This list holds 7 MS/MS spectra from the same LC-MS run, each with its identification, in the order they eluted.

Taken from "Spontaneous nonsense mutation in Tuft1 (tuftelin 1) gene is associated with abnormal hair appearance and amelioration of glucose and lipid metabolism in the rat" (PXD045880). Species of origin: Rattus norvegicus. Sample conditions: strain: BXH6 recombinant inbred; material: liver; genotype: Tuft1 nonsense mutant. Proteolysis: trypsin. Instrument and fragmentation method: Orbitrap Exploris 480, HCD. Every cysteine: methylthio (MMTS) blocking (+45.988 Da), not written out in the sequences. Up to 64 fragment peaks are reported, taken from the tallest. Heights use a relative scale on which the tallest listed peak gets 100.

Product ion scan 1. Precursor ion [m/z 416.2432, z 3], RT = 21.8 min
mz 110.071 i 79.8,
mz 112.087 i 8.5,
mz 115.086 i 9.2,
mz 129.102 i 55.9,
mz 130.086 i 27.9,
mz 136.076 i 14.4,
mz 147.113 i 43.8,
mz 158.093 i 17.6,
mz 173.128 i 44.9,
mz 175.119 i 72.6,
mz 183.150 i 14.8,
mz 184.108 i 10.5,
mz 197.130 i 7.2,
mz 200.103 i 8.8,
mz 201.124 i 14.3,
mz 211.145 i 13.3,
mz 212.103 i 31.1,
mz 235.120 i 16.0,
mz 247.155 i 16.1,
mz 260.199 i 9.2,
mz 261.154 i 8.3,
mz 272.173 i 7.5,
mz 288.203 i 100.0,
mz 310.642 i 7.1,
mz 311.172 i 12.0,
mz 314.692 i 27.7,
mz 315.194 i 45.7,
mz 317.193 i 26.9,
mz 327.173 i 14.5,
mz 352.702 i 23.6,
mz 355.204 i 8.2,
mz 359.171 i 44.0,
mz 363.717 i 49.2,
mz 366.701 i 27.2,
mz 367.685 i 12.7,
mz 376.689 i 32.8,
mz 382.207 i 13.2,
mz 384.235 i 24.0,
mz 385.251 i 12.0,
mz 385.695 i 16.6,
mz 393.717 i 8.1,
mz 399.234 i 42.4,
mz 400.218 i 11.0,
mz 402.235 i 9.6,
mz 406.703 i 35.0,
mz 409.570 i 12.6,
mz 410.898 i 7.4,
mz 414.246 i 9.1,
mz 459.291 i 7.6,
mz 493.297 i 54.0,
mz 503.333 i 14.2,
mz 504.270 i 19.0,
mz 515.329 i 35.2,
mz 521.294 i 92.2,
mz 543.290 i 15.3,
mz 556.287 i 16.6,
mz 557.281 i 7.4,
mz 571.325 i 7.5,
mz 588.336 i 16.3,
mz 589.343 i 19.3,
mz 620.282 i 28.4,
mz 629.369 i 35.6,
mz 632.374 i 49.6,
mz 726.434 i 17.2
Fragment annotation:
- 110.071: imm. H
- 112.087: imm. R-NH3
- 158.093: y1-NH3
- 175.119: y1
- 184.108: b3-NH3 2+
- 261.154: b4 2+
- 311.172: internal PNV
- 315.194: y6 2+
- 317.193: y3
- 355.204: y7-NH3 2+
- 363.717: y7 2+
- 366.701: b6 2+
- 384.235: b3
- 399.234: y4-NH3
- 493.297: a4
- 504.270: b4-NH3
- 515.329: y5
- 521.294: b4
- 629.369: y6
Proposed sequence: RLNHPNVVAAR
ID confidence: almost certain
Molecular formula: C53H91N21O14

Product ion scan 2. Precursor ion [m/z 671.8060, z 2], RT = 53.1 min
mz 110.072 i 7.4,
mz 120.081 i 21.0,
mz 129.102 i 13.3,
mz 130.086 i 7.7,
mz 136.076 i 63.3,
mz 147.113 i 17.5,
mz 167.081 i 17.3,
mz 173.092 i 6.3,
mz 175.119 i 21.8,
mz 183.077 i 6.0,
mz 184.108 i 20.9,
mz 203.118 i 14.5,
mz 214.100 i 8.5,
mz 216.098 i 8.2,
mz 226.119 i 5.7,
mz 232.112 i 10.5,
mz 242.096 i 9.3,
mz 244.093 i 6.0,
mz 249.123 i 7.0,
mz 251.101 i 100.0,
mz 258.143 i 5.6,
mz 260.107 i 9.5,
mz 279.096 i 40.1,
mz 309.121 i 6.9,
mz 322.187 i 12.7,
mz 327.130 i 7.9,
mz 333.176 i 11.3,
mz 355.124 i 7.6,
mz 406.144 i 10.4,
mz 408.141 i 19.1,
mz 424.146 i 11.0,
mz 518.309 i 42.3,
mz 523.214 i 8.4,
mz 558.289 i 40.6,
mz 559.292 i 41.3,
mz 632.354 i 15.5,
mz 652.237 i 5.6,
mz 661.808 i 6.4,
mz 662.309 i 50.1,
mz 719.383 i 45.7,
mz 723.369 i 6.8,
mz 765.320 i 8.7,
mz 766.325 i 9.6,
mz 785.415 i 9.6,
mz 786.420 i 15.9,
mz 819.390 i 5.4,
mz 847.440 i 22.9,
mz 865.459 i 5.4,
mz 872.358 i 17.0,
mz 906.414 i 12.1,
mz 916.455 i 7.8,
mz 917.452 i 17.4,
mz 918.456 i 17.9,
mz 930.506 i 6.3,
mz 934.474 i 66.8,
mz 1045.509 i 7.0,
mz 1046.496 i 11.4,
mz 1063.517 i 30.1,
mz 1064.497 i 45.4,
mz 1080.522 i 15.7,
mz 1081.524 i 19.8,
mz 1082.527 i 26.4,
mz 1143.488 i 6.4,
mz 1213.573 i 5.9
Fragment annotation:
- 120.081: imm. F
- 136.076: imm. Y
- 175.119: y1
- 216.098: internal SQ
- 251.101: a2
- 279.096: b2
- 322.187: y2
- 408.141: b3
- 518.309: y4
- 632.354: y5
- 719.383: y6
- 847.440: y7
- 916.455: y8-H2O
- 917.452: y8-NH3
- 918.456: y8-NH3 isotope
- 934.474: y8
- 1045.509: y9-H2O
- 1046.496: y9-NH3
- 1063.517: y9
Proposed sequence: DYESQSNPVFR isolated at M+1
ID confidence: highly likely
Molecular formula: C58H84N16O21

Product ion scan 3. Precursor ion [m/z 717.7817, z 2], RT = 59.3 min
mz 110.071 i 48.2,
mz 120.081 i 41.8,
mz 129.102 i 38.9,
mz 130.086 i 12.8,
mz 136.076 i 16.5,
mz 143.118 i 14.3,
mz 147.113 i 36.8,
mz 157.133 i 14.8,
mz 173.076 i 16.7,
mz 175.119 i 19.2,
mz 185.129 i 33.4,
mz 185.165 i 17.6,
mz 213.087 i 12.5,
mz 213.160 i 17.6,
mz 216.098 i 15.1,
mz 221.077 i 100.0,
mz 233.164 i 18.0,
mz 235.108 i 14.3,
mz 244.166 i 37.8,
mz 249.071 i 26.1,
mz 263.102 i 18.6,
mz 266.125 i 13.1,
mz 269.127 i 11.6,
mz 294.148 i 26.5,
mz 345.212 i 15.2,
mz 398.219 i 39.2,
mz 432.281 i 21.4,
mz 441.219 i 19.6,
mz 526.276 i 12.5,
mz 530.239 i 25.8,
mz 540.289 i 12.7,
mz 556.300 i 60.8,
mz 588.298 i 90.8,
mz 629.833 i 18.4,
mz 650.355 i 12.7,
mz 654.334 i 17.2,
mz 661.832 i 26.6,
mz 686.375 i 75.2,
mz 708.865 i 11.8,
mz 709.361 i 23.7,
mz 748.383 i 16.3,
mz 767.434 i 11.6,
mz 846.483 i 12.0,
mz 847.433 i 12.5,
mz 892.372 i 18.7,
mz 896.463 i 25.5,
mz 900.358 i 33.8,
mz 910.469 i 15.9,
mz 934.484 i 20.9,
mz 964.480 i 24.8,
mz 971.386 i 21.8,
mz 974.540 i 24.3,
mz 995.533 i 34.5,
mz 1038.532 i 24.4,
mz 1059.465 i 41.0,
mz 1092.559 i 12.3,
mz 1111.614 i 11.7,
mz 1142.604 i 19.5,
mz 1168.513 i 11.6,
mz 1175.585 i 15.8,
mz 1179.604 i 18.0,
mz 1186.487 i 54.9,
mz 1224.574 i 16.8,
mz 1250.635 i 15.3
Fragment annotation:
- 129.102: y1-H2O
- 130.086: y1-NH3
- 136.076: imm. Y
- 147.113: y1
- 216.098: internal GGT
- 221.077: a2
- 244.166: y2
- 249.071: b2
- 345.212: y3
- 900.358: y8
- 971.386: y9
- 1186.487: y12
Proposed sequence: CVGGTAGCDAYTPK
ID confidence: highly likely
Molecular formula: C57H91N15O20S4
Likely interfering peptide: IFHQQLEVFM[+15.9949]K (2+), giving y2 294.148, b3 398.219, y3 441.219, b4 526.276, b5 654.334, b7 896.463, y7 910.469, b8 995.533, y8 1038.532, b9 1142.604, y9 1175.585

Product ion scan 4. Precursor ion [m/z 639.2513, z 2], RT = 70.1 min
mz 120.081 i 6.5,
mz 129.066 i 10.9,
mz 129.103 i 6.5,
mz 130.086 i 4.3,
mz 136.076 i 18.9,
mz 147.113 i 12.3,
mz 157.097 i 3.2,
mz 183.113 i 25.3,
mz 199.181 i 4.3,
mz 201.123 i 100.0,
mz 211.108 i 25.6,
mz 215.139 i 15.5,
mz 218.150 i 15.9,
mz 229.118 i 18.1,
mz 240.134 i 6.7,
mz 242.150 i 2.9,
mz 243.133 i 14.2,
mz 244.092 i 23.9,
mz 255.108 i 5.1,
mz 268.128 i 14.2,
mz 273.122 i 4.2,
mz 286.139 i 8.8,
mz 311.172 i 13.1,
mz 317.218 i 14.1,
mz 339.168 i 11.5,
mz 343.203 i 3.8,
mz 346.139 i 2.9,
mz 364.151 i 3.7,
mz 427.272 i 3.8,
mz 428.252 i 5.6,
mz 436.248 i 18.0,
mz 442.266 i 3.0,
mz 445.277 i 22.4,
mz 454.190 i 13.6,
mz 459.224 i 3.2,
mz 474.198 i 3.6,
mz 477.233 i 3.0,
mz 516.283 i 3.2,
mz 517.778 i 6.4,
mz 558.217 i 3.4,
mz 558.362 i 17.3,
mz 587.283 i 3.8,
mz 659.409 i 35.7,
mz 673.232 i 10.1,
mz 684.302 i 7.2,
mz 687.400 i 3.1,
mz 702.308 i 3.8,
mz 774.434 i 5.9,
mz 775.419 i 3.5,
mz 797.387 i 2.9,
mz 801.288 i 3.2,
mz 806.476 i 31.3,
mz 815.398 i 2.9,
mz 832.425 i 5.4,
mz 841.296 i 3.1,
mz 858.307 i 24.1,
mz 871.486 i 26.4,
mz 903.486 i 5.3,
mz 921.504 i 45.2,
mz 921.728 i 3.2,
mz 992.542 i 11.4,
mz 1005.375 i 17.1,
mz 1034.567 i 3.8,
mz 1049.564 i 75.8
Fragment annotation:
- 120.081: imm. F
- 255.108: b3-H2O
- 273.122: b3
- 558.217: y9-H2O 2+
- 673.232: y5
- 801.288: y6
- 841.296: b8
- 858.307: y7
- 1005.375: y8
Proposed sequence: GSQFGQSCCLR
ID confidence: highly likely
Molecular formula: C49H80N16O16S4

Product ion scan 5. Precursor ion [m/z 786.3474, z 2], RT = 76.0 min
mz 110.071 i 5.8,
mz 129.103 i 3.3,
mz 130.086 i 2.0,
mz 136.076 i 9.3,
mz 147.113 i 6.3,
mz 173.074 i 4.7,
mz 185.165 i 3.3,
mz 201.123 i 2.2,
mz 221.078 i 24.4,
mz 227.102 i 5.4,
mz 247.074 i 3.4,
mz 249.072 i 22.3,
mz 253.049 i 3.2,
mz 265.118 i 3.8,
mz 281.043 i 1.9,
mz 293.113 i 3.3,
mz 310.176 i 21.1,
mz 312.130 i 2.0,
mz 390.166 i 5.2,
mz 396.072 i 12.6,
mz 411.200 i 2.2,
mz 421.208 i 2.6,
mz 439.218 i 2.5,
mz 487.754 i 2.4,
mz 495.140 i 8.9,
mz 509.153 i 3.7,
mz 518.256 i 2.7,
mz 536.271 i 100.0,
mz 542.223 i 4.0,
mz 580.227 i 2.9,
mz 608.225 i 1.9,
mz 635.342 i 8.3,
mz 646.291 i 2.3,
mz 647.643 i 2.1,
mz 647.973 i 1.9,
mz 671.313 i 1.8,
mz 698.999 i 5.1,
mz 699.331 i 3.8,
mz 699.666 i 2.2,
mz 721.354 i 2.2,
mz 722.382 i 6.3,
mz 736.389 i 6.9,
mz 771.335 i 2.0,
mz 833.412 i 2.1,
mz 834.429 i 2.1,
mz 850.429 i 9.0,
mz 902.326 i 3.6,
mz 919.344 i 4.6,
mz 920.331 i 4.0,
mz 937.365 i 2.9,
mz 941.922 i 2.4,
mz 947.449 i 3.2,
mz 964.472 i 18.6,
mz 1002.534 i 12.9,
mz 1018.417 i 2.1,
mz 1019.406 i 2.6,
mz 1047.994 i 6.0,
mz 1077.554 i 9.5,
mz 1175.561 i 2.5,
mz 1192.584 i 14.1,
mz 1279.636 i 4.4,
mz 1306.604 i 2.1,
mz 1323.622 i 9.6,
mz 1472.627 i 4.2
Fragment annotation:
- 129.103: y1-H2O
- 130.086: y1-NH3
- 136.076: imm. Y
- 147.113: y1
- 201.123: internal TV
- 221.078: a2
- 227.102: internal PE
- 247.074: internal MD
- 249.072: b2
- 253.049: internal CM-CO
- 265.118: internal EY-CO
- 281.043: internal CM
- 293.113: internal EY
- 310.176: y2
- 390.166: internal PEY
- 396.072: internal CMD
- 421.208: y3-H2O
- 439.218: y3
- 495.140: b4
- 509.153: internal CMDL
- 518.256: y4-H2O
- 536.271: y4
- 580.227: a5
- 608.225: b5
- 635.342: y5
- 736.389: y6
- 850.429: y7
- 919.344: b8-H2O
- 920.331: b8-NH3
- 937.365: b8
- 947.449: y8-NH3
- 964.472: y8
- 1018.417: b9-H2O
- 1019.406: b9-NH3
- 1077.554: y9
- 1175.561: y10-NH3
- 1192.584: y10
- 1306.604: y11-NH3
- 1323.622: y11
- 1472.627: y12
Proposed sequence: VCMDLNNTVPEYK
ID confidence: almost certain
Molecular formula: C66H106N16O22S3

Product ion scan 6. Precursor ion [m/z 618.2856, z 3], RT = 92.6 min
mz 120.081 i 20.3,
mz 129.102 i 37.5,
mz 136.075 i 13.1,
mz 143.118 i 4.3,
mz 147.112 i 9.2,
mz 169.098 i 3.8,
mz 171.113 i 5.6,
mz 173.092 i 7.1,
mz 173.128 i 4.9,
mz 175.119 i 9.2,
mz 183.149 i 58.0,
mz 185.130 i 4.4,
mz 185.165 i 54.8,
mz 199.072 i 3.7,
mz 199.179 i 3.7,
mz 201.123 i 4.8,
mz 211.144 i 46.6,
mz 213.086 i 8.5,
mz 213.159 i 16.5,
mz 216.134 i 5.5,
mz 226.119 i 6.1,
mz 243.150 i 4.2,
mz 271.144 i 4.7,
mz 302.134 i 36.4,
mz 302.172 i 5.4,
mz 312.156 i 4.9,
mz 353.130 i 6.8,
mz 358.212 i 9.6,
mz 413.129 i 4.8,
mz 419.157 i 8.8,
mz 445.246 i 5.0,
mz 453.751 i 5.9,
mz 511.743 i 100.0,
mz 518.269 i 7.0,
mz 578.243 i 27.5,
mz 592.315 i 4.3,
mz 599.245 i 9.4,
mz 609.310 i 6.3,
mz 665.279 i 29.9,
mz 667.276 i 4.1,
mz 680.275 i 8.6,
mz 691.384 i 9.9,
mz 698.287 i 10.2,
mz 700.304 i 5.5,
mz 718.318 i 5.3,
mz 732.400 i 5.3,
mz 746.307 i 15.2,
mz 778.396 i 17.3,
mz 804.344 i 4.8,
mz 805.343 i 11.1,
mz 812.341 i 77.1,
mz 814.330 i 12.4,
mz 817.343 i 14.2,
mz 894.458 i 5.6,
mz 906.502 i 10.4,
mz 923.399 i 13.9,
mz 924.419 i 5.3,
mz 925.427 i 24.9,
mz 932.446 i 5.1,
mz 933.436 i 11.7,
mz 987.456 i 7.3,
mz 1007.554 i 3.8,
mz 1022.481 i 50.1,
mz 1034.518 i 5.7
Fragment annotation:
- 120.081: imm. F
- 175.119: y1
- 599.245: y4
- 680.275: b6-H2O
- 698.287: b6
- 746.307: y5
- 817.343: y6
- 923.399: b9
- 987.456: y8
Proposed sequence: HQEAMTPAGLAFFQCR
ID confidence: highly likely
Molecular formula: C80H121N23O22S3
Likely interfering peptide: VIPLFSPQCGK (2+), giving y1 147.112, b2 213.159, y3 353.130, y5 578.243, y7 812.341, y8 925.427, y9 1022.481

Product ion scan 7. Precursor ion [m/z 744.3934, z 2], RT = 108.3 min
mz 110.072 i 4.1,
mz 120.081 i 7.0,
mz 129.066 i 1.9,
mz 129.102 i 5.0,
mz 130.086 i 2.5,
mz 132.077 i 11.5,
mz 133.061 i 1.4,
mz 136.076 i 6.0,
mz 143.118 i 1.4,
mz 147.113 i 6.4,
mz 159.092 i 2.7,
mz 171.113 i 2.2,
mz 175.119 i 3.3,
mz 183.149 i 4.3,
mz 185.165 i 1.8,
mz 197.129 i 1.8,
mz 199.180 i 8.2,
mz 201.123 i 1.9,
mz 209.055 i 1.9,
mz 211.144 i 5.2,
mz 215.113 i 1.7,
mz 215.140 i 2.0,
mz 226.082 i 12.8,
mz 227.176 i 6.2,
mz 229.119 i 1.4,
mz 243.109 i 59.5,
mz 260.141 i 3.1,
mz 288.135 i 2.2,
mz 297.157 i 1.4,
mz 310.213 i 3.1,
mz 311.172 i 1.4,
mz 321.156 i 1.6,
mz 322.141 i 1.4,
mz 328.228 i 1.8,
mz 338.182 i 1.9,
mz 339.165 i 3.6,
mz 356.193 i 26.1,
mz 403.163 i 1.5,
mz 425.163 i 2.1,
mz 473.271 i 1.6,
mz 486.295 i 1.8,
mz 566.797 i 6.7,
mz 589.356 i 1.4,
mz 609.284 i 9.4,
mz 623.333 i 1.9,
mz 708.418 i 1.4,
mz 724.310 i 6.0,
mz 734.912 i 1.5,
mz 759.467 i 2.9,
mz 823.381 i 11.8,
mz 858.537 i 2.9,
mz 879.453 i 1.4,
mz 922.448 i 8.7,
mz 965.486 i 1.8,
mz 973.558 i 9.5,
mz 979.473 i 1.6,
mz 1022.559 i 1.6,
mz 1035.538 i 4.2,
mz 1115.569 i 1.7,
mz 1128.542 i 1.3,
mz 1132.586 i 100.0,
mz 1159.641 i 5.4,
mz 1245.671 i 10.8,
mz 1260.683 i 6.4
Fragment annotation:
- 175.119: y1
- 183.149: internal LP-CO
- 211.144: internal LP
- 215.113: a2
- 226.082: b2-NH3
- 243.109: b2
- 310.213: internal PLV
- 338.182: b3-H2O
- 339.165: b3-NH3
- 356.193: b3
- 425.163: y3
- 566.797: y10 2+
- 609.284: y5
- 623.333: y11 2+
- 724.310: y6
- 823.381: y7
- 922.448: y8
- 1035.538: y9
- 1115.569: y10-NH3
- 1132.586: y10
- 1245.671: y11
Proposed sequence: NQLPLVVDAICTR
ID confidence: almost certain
Molecular formula: C63H110N18O19S2